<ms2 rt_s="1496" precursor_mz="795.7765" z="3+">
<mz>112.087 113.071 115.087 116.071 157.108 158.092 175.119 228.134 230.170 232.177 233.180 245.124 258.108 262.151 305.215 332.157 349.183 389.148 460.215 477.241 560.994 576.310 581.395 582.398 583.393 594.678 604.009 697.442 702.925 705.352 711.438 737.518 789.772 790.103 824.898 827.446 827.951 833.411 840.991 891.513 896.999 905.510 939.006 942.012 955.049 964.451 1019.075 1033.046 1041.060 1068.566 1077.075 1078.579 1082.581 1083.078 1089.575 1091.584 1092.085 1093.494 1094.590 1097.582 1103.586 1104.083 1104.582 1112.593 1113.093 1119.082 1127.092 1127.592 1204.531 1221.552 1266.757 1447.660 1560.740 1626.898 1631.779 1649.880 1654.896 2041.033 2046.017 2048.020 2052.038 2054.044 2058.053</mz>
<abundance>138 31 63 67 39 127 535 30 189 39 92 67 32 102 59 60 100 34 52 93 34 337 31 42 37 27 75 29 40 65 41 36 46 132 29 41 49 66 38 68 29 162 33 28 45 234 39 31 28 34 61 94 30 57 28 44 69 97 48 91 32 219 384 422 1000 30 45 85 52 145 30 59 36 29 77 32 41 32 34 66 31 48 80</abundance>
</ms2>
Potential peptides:
* [+304.2071]-K[+304.2071]ALSRQEMQEVQSSR	0.99
PTMs: a TMTpro tag on the N-terminus and a TMTpro tag on K1
Calculated monoisotopic mass: 2384.3091 Da
Mass error: -0.6 ppm
Intensity explained: 43%
Backbone bonds with an ion: 11 of 14
Observed mass: 2384.308 Da
Residues whose order the peaks leave open: A2-R5
Fragment ions: 175.119 -> y1; 576.310 -> y5; 964.451 -> y8; 905.510 -> b10²⁺; 1221.552 -> y10; 112.087 -> imm(R-NH3); 790.103 -> precursor-NH3³⁺; 158.092 -> y1-NH3; 262.151 -> y2; 349.183 -> y3; 1093.494 -> y9; 477.241 -> y4; 1631.779 -> y14-NH3; 245.124 -> y2-NH3; 833.411 -> y7; 705.352 -> y6; 332.157 -> y3-NH3; 305.215 -> cleaved tag; 1447.660 -> y12-NH3; 1204.531 -> y10-NH3; 460.215 -> y4-NH3; 789.772 -> precursor-H2O³⁺; 955.049 -> b11²⁺; 711.438 -> b7²⁺; 702.925 -> b7-NH3²⁺; 157.108 -> y1-H2O; 1019.075 -> b12²⁺; 840.991 -> b9²⁺; 1560.740 -> y13-NH3; 737.518 -> b1; 389.148 -> QEM internal; 258.108 -> QE internal; 228.134 -> VQ internal; 896.999 -> b10-NH3²⁺

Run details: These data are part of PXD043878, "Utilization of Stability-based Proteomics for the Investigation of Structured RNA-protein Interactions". The sample under study is from Homo sapiens. Conditions of this sample: strain: LNCaP; material: nuclear lysate. Protease for the digest: trypsin. MS/MS on Orbitrap Exploris 480, fragmentation by HCD.